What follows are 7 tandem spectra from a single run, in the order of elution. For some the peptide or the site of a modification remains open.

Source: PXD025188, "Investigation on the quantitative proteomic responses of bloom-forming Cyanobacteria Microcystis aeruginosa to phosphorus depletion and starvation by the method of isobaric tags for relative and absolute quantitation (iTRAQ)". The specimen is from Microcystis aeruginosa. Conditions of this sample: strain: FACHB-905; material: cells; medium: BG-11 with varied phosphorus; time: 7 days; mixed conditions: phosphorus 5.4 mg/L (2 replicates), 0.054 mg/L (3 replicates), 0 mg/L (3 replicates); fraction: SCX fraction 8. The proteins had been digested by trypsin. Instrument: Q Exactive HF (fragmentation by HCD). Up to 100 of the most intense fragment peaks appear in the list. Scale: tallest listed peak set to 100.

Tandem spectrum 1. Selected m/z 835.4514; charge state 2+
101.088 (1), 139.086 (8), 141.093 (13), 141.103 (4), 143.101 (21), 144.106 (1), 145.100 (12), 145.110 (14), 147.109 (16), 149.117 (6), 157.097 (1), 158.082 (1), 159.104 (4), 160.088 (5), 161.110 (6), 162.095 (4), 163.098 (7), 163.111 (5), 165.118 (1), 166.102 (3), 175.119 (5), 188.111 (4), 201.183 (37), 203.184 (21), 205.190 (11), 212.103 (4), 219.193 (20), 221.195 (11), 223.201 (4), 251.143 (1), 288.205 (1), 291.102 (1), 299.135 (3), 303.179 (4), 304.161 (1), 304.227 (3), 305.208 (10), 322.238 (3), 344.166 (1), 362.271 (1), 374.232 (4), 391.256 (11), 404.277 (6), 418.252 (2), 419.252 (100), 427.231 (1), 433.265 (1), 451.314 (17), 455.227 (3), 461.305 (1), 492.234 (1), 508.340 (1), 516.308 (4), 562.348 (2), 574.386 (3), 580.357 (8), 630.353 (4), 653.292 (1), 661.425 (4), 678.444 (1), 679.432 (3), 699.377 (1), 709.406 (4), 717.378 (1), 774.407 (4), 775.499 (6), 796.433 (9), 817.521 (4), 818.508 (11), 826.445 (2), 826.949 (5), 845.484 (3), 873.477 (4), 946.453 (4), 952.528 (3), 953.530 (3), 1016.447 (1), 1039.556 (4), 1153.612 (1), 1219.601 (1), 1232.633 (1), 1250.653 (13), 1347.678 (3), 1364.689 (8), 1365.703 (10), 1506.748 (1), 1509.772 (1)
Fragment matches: 451.314 = y1 +K[iTRAQ8plex], 580.357 = y2 +E, 709.406 = y3 +E, 796.433 = y4 +S, 952.528 = y6 +GV, 1039.556 = y7 +S, 1153.612 = y8 +N, 1250.653 = y9 +P, 419.252 = b1 +[iTRAQ8plex]-N, 516.308 = b2 +P, 630.353 = b3 +N, 717.378 = b4 +S, 774.407 = b5 +G, 873.477 = b6 +V, 562.348 = y2-H2O, 1232.633 = y9-H2O, 699.377 = b4-H2O, 391.256 = a1, 826.445 = parent-NH3 2+, 299.135 = int(PNS), 455.227 = int(PNSGV), 826.949 = parent-NH3 2+ isotope, 953.530 = y6 isotope
Matches:
* [iTRAQ8plex]-NPNSGVSEEK[iTRAQ8plex] with an M+1 precursor (99%)
Matched intensity: 36%; Order not shown by the fragments: none

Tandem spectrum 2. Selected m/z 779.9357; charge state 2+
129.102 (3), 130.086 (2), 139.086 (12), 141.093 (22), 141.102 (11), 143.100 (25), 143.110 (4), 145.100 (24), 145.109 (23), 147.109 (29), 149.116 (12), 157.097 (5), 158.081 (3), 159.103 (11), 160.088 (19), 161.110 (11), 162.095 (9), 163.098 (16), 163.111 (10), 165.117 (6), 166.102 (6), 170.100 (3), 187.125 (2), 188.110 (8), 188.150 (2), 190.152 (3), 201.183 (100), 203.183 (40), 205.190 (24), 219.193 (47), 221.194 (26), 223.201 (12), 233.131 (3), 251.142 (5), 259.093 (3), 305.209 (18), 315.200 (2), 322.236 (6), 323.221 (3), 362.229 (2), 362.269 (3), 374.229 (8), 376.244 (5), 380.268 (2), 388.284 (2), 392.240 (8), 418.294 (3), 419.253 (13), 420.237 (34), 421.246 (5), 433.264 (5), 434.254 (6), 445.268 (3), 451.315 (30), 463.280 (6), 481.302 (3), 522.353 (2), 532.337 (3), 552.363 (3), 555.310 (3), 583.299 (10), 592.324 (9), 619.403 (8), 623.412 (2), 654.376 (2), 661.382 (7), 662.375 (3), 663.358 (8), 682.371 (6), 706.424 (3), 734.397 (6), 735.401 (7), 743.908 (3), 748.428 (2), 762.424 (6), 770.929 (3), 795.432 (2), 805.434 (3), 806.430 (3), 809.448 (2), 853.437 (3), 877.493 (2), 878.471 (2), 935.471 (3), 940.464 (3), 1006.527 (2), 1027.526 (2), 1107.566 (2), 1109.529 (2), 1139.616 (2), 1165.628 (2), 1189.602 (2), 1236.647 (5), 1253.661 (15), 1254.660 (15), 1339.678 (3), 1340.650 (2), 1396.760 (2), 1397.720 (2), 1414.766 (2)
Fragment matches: 451.315 = y1 +K[iTRAQ8plex], 522.353 = y2 +A, 619.403 = y3 +P, 877.493 = y6 +GNS, 1139.616 = y8 +YV, 420.237 = b1 +[iTRAQ8plex]-D, 583.299 = b2 +Y, 682.371 = b3 +V, 853.437 = b5 +GN, 940.464 = b6 +S, 392.240 = a1, 555.310 = a2, 654.376 = a3, 770.929 = parent-H2O 2+, 305.209 = intact tag
Matches:
* [iTRAQ8plex]-DYVGNSPAK[iTRAQ8plex] (80%)
* something else (20%)

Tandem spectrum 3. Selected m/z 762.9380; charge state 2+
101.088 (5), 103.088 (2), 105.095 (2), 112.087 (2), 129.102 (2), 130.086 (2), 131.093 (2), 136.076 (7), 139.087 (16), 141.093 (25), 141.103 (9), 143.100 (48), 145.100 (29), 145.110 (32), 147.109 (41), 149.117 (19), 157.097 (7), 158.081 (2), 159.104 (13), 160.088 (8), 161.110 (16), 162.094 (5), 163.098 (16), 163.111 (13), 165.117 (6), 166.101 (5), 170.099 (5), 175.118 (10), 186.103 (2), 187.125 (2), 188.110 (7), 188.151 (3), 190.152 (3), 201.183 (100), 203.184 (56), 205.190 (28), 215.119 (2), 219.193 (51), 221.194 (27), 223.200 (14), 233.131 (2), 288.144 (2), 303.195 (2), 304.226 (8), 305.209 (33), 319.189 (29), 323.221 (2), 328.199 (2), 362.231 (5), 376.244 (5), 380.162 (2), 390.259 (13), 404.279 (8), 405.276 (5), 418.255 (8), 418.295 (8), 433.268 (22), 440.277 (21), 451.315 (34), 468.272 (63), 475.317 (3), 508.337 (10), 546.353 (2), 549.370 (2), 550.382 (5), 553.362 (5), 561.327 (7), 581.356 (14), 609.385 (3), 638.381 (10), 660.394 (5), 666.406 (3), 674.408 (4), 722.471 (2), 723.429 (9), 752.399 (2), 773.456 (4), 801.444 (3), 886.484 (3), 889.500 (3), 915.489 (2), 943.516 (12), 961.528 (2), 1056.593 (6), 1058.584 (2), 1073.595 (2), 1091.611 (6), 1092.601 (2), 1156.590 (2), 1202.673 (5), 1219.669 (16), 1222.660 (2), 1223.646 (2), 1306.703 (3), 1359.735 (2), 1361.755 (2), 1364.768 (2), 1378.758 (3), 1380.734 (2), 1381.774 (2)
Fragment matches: 451.315 = y1 +K[iTRAQ8plex], 508.337 = y2 +G, 609.385 = y3 +T, 666.406 = y4 +G, 723.429 = y5 +G, 886.484 = y6 +Y, 943.516 = y7 +G, 1056.593 = y8 +I, 468.272 = b1 +[iTRAQ8plex]-Y, 581.356 = b2 +I, 638.381 = b3 +G, 801.444 = b4 +Y, 915.489 = b6 +GG, 440.277 = a1, 553.362 = a2, 136.076 = Imm-Y, 305.209 = intact tag
Matches:
* [iTRAQ8plex]-YIGYGGTGK[iTRAQ8plex] with an M+1 precursor (99%)
Matched intensity: 22%; Order not shown by the fragments: none

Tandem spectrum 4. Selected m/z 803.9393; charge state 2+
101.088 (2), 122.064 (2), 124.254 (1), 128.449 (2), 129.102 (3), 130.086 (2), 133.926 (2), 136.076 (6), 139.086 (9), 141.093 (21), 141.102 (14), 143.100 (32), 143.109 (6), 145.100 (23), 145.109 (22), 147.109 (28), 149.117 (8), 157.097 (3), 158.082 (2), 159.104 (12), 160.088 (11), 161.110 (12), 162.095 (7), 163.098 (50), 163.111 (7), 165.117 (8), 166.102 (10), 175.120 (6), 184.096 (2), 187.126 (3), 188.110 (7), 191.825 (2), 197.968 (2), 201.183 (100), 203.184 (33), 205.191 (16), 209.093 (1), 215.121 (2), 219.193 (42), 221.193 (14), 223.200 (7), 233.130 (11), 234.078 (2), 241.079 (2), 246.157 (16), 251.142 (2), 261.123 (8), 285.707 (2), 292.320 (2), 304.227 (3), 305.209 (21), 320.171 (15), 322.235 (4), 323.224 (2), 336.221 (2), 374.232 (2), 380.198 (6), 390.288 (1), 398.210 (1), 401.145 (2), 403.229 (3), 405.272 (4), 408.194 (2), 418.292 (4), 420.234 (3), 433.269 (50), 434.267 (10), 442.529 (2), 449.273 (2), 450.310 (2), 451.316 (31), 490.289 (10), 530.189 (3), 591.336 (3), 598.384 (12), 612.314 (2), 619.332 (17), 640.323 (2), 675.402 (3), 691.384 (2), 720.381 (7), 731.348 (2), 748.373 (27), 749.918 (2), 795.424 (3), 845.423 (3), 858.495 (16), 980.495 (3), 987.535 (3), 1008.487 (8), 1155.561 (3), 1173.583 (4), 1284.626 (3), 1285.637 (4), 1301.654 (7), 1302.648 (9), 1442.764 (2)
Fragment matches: 451.316 = y1 +K[iTRAQ8plex], 598.384 = y2 +F, 858.495 = y4 +PY, 987.535 = y5 +E, 433.269 = b1 +[iTRAQ8plex]-Q, 490.289 = b2 +G, 619.332 = b3 +E, 748.373 = b4 +E, 845.423 = b5 +P, 1008.487 = b6 +Y, 1155.561 = b7 +F, 731.348 = b4-NH3, 405.272 = a1, 591.336 = a3, 720.381 = a4, 980.495 = a6, 136.076 = Imm-Y, 305.209 = intact tag
Matches:
* [iTRAQ8plex]-QGEEPYFK[iTRAQ8plex] with an M+1 precursor (99%)
Matched intensity: 25%; Order not shown by the fragments: none

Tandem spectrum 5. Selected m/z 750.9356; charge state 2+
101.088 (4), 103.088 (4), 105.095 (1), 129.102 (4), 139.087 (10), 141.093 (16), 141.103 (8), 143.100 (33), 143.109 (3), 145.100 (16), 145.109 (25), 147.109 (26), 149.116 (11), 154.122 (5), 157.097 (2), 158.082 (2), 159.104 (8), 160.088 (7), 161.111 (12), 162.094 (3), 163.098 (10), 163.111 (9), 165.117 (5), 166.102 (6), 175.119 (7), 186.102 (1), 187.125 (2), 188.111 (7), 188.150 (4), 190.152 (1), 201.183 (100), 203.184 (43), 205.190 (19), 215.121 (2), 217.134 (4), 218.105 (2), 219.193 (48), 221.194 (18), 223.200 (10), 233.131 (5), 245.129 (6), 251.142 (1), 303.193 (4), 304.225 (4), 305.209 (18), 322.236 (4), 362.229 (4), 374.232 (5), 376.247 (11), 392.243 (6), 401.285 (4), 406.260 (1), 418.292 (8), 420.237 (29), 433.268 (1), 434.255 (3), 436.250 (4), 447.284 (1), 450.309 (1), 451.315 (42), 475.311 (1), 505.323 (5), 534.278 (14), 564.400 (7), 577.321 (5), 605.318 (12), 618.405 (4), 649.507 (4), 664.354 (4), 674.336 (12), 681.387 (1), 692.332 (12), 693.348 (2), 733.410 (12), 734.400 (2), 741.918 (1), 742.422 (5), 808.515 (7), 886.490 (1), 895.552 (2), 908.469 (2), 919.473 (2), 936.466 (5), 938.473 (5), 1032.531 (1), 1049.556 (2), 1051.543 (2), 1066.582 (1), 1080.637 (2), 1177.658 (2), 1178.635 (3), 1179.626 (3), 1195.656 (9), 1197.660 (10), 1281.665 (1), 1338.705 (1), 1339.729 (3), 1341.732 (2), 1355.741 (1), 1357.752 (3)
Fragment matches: 451.315 = y1 +K[iTRAQ8plex], 564.400 = y2 +L, 808.515 = y4 +PF, 895.552 = y5 +S, 1080.637 = y7 +NA, 420.237 = b1 +[iTRAQ8plex]-D, 534.278 = b2 +N, 605.318 = b3 +A, 936.466 = b6 +SPF, 1049.556 = b7 +L, 674.336 = b4-H2O, 1032.531 = b7-NH3, 392.243 = a1, 577.321 = a3, 908.469 = a6, 741.918 = parent-NH3 2+, 305.209 = intact tag, 742.422 = parent-NH3 2+ isotope
Matches:
* [iTRAQ8plex]-DNASPFLK[iTRAQ8plex] with an M+1 precursor (98%)
Matched intensity: 21%; Order not shown by the fragments: P5-F6

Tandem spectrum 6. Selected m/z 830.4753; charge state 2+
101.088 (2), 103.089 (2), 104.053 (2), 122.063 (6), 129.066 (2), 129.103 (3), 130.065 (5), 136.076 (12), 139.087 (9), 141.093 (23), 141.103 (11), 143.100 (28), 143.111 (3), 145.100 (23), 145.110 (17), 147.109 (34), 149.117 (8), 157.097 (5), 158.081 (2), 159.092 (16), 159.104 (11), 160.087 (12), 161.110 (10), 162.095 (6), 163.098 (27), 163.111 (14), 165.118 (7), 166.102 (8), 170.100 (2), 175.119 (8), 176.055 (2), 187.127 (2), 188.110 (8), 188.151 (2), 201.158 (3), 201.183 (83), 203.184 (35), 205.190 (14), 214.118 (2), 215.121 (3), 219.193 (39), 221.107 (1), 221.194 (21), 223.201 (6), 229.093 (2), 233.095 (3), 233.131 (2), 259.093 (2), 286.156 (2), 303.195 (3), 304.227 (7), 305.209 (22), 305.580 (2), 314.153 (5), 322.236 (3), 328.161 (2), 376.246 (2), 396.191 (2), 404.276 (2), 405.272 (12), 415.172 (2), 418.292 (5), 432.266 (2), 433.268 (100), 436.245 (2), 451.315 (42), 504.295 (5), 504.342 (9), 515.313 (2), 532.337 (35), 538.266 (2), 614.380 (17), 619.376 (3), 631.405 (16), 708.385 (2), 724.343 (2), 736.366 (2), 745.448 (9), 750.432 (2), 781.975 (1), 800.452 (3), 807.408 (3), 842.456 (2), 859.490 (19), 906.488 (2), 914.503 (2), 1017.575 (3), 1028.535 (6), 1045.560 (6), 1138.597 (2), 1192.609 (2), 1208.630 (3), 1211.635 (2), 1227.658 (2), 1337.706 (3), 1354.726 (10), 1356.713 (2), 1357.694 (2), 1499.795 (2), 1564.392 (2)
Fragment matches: 451.315 = y1 +K[iTRAQ8plex], 614.380 = y2 +Y, 800.452 = y3 +W, 914.503 = y4 +N, 1028.535 = y5 +N, 433.268 = b1 +[iTRAQ8plex]-Q, 532.337 = b2 +V, 631.405 = b3 +V, 745.448 = b4 +N, 859.490 = b5 +N, 1045.560 = b6 +W, 1208.630 = b7 +Y, 515.313 = b2-NH3, 842.456 = b5-NH3, 405.272 = a1, 504.342 = a2, 1017.575 = a6, 328.161 = int(VNN), 415.172 = int(NNW), 136.076 = Imm-Y, 159.092 = Imm-W, 305.209 = intact tag
Matches:
* [iTRAQ8plex]-QVVNNWYK[iTRAQ8plex] with an M+1 precursor (99%)
Matched intensity: 36%; Order not shown by the fragments: none

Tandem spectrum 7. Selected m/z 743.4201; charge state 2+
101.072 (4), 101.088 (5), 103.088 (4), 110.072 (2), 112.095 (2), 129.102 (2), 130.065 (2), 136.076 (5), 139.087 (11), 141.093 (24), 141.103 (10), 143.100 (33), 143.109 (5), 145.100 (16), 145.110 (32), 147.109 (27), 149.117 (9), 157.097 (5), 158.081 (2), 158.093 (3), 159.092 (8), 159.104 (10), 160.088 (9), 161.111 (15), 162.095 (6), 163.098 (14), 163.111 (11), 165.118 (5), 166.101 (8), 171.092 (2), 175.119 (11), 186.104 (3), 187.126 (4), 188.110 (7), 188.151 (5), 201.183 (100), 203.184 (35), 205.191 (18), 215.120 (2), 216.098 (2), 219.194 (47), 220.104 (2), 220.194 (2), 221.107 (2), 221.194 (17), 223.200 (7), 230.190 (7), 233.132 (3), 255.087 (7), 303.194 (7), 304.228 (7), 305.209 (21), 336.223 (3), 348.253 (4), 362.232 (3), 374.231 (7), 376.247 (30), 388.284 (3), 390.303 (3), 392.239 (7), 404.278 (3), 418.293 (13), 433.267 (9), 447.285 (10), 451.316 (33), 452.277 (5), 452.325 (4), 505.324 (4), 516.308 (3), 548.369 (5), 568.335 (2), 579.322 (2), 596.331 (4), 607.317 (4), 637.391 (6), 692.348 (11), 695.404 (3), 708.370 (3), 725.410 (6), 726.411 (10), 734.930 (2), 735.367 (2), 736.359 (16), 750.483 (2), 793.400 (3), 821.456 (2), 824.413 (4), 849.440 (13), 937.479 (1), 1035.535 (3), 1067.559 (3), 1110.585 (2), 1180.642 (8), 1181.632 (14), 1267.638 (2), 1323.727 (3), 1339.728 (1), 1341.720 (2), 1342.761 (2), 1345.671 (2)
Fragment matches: 451.316 = y1 +K[iTRAQ8plex], 637.391 = y2 +W, 750.483 = y3 +L, 1110.585 = y6 +AC[Carbamidomethyl]E, 376.247 = b1 +[iTRAQ8plex]-A, 447.285 = b2 +A, 607.317 = b3 +C[Carbamidomethyl], 736.359 = b4 +E, 849.440 = b5 +L, 1035.535 = b6 +W, 348.253 = a1, 579.322 = a3, 159.092 = Imm-W, 305.209 = intact tag
Matches:
* [iTRAQ8plex]-AAC[Carbamidomethyl]ELWK[iTRAQ8plex] (65%)
* something else (35%)